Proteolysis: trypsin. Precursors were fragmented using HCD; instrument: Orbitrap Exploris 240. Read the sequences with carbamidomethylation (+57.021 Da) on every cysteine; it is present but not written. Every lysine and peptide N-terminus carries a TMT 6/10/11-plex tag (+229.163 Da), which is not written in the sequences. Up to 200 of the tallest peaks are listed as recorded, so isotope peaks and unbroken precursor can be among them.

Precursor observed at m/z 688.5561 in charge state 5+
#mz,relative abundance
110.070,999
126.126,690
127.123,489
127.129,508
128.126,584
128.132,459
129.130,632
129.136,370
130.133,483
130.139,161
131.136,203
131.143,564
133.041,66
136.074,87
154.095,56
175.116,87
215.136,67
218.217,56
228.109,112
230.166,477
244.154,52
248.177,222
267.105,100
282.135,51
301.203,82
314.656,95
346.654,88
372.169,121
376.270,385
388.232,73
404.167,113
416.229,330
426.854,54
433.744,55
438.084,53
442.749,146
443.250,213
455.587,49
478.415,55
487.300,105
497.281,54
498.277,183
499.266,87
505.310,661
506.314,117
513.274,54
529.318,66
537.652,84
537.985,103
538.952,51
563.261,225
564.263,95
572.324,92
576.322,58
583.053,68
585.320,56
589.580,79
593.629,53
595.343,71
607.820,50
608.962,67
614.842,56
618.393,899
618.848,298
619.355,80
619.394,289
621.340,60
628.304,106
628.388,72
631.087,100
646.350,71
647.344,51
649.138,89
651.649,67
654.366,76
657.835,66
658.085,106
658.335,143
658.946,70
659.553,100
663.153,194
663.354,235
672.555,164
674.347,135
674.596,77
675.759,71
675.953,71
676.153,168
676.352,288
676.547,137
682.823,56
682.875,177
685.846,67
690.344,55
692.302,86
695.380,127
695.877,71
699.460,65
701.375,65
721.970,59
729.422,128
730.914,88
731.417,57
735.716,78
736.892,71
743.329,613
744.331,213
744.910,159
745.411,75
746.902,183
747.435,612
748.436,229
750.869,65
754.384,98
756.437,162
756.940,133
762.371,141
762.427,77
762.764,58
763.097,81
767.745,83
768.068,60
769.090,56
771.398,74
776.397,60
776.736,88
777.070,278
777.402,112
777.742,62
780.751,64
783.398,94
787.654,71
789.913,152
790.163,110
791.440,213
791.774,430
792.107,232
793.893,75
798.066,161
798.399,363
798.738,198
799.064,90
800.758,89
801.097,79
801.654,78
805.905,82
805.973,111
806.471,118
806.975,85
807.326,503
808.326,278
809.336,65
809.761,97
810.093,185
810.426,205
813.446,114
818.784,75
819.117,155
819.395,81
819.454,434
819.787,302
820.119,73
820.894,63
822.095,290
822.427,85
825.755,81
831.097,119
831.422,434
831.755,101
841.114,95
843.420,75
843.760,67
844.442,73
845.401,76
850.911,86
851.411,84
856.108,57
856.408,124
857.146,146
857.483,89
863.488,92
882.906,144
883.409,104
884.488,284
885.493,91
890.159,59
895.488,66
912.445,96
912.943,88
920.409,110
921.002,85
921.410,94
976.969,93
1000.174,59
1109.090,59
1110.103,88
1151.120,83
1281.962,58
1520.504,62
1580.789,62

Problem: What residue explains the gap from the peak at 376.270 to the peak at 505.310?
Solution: gap=129.040; residue=glutamate (E); residue mass=129.043

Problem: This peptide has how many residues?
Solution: Number of residues: 22.

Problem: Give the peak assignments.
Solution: y1 376.27 | y2 505.31 | y3 618.39 | y4 747.44 | y5 884.49 | y5 2+ 442.75 | y9 2+ 756.44 | y10 2+ 805.97 | y10 3+ 537.65 | y11 2+ 863.49 | y12 2+ 921.00 | y14 3+ 762.43 | y15 3+ 791.44 | b1 301.20 | b2 416.23 | b3 563.26 | b4 692.30 | b5 807.33 | b6 920.41 | b16 3+ 819.40 | y2-H2O 487.30 | y2-H2O 2+ 244.15 | y4-H2O 729.42 | y5-H2O 2+ 433.74 | b3-CH4SO 499.27 | b4-CH4SO 628.30 | b5-CH4SO 743.33 | b6-CH4SO 856.41 | a2 388.23 | internal ELE 372.17 | internal GKN 529.32 | internal VGKN 628.39 | internal SSKD 647.34 | Imm-H 110.07 | intact tag 230.17 | reporter 126.13 | reporter 127.12 | reporter 127.13 | reporter 128.13 | reporter 128.13 | reporter 129.13 | reporter 129.14 | reporter 130.13 | reporter 130.14 | reporter 131.14 | reporter 131.14 | y2 13C 506.31 | y10 3+ 13C 537.99 | b3 13C 564.26 | y3 13C 619.39 | b5-CH4SO 13C 744.33 | y4 13C 748.44 | y9 2+ 13C 756.94 | y14 3+ 13C 762.76 | y14 3+ 13C2 763.10 | y15 3+ 13C 791.77 | y15 3+ 13C2 792.11 | y10 2+ 13C 806.47 | y10 2+ 13C2 806.98 | b5 13C 808.33 | b5 13C2 809.34 | y5 13C 885.49 | b6 13C 921.41

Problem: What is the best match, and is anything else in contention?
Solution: ADM(ox)EDLM(ox)SSKDDVGKNVHELEK [very strong]

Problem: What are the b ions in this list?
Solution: b1, b2, b3, b4, b5, b6 and b16.